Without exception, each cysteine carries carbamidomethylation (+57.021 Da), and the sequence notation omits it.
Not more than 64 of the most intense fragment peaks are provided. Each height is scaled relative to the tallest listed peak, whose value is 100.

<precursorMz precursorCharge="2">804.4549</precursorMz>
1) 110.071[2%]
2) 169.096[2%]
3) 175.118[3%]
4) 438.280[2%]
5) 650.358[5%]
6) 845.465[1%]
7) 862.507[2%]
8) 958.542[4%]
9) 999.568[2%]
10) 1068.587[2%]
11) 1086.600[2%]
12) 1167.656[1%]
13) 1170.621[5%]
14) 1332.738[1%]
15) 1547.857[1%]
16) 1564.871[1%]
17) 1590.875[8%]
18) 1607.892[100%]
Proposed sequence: APIRPDIVHSVFTR
P(correct): 0.99
PTMs: none
Monoisotopic mass: 1606.8944 Da
Error: +0.6 ppm
Matched intensity: 93%
Bond coverage: 9 of 13
Protein: L2 (DASC09_023710, A0AAV5QK44)
Residues: 29-42
Observed mass: 1606.895 Da
Assignments: 110.071 is H immonium, 169.096 is b2, 175.118 is y1, 438.280 is b4, 650.358 is b6, 845.465 is y7, 862.507 is b8, 958.542 is y8, 999.568 is b9, 1068.587 is b10-H2O, 1086.600 is b10, 1167.656 is b11-H2O, 1170.621 is y10, 1332.738 is b12, 1607.892 is precursor

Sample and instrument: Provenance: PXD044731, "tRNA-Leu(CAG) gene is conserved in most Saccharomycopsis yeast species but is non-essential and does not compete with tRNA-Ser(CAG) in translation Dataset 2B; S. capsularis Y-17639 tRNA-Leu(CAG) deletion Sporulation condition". The sample material stems from Saccharomycopsis capsularis. The study asks whether the conserved tRNA-Leu(CAG) gene in Saccharomycopsis yeasts, which translate CUG as serine, contributes to translation, particularly during sporulation. This dataset covers a tRNA-Leu(CAG) deletion strain of S. capsularis grown under sporulation conditions, analysed by shotgun proteomics to check how CUG codons are translated. Cells scraped from YM agar after 24 days; Preomics iST lysis, LysC/trypsin digestion, optional iST fractionation; C18 nanoLC (60 or 180 min gradient) on Q Exactive, data-dependent top-12 HCD. The sample: strain: NRRL Y-17639; genotype: tRNA-Leu(CAG) deletion; material: cells; treatment: sporulation condition; medium: YM agar; time: 24 days at 25 °C. The protease here was trypsin. Acquisition was done on Q Exactive. Fragment peaks have been charge-reduced to 1+ wherever their charge could be determined.